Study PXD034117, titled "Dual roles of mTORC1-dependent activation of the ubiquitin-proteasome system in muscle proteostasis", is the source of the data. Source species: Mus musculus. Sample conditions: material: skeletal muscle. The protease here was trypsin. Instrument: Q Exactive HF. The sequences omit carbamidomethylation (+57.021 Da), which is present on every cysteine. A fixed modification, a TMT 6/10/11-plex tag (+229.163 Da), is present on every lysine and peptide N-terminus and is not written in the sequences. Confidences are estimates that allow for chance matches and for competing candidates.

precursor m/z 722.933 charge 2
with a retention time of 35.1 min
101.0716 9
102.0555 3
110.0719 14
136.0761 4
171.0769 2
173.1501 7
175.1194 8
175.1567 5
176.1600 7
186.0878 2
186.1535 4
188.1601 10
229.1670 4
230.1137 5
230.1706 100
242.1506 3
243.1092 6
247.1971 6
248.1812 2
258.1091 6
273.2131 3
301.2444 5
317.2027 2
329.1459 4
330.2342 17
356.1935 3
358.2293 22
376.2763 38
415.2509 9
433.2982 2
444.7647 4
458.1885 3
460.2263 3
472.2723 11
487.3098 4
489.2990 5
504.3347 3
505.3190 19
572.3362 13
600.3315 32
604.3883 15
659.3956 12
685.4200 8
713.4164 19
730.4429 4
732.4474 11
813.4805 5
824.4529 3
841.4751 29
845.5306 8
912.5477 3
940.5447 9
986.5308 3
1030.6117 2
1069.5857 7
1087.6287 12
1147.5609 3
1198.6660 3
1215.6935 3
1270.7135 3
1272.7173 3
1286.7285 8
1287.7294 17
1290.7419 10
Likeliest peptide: QGGQLQVEK
Certainty: secure, 99%
Mods: only the fixed ones
Theoretical neutral mass: 1443.8451 Da
Intensity explained: 69%
Cleavages seen: 8 of 8
Protein match: FYVE and coiled-coil domain-containing protein 1 (Fyco1, Q8VDC1)
Species: Mus musculus
Order taken from the database: none
Labelled peaks: imm Q 101.0716; imm E 102.0555; internal-GQ 186.0878; intact tag 230.1706; internal-QL 242.1506; internal-GGQ 243.1092; a1 330.2342; internal-GGQL 356.1935; b1 358.2293; y1 376.2763; b2 415.2509; b3 472.2723; y2-H2O 487.3098; y2 505.3190; a4 572.3362; b4 600.3315; y3 604.3883; a5 685.4200; b5 713.4164; y4 732.4474; a6 813.4805; b6-NH3 824.4529; b6 841.4751; y5 845.5306; a7 912.5477; b7 940.5447; y7 1030.6117; b8 1069.5857; y8 1087.6287